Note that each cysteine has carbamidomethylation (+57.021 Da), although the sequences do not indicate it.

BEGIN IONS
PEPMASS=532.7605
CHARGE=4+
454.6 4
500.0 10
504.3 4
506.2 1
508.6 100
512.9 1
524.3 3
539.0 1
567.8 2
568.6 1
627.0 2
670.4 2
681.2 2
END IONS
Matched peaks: 500.0 (y12^3) | 508.6 (p-H3PO4^4) | 681.2 (y11^2)
Assignment: GRHLS[+79.9663]HPEPEQQHVIQR (probable, 90%)
Modified residues: phosphorylation on S5
Chemical formula: C87H139N32O29P
Bond coverage: 2 of 16
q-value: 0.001
From protein: Apoptotic chromatin condensation inducer in the nucleus (Acin1, Q9JIX8)
Residues: 706-722
Stretches of unproven order: G1-S5, P7-R17

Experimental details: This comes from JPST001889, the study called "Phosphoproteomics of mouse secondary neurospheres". Sampled organism(s): Mus musculus. The sample: material: secondary neurospheres (neural stem cells). For digestion, trypsin was used. The data come from LTQ Orbitrap. Fragment m/z values are accurate only to about 0.5.